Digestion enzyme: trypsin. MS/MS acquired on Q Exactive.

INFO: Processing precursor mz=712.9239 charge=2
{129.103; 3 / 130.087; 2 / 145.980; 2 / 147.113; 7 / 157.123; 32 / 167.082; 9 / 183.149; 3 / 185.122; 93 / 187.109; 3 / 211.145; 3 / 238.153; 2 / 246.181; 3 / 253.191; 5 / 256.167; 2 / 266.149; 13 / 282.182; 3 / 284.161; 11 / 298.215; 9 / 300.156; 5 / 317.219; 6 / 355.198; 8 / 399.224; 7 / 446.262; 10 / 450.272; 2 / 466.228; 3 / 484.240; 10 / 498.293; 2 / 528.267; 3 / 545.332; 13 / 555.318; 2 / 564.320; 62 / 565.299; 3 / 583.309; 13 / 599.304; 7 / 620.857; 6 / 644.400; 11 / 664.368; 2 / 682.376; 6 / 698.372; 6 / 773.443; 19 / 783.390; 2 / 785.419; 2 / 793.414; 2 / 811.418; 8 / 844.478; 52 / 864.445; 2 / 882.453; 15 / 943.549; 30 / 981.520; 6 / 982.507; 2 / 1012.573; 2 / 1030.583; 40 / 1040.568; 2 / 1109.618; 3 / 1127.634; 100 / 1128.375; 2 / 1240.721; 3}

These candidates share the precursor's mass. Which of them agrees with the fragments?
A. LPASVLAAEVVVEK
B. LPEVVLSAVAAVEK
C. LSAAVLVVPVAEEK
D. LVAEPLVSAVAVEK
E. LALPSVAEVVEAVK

LALPSVAEVVEAVK (E). Matching the b and y ions to the spectrum gives 5 for A, 3 for B, 1 for C, 3 for D and 15 for E.

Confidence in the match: 0.99
Labelled peaks:
| m/z | ion |
|---|---|
| 129.103 | y1-H2O |
| 130.087 | y1-NH3 |
| 147.113 | y1 |
| 183.149 | internal LP-CO |
| 187.109 | internal SV |
| 211.145 | internal LP |
| 246.181 | y2 |
| 266.149 | internal PSV-H2O |
| 282.182 | internal ALP |
| 284.161 | internal PSV |
| 298.215 | b3 |
| 300.156 | internal VAE |
| 317.219 | y3 |
| 355.198 | internal PSVA |
| 399.224 | internal VAEV |
| 446.262 | y4 |
| 484.240 | internal PSVAE |
| 545.332 | y5 |
| 555.318 | y11-H2O++ |
| 564.320 | y11++ |
| 583.309 | internal PSVAEV |
| 620.857 | y12++ |
| 644.400 | y6 |
| 773.443 | y7 |
| 844.478 | y8 |
| 943.549 | y9 |
| 1012.573 | y10-H2O |
| 1030.583 | y10 |
| 1109.618 | y11-H2O |
| 1127.634 | y11 |
| 1240.721 | y12 |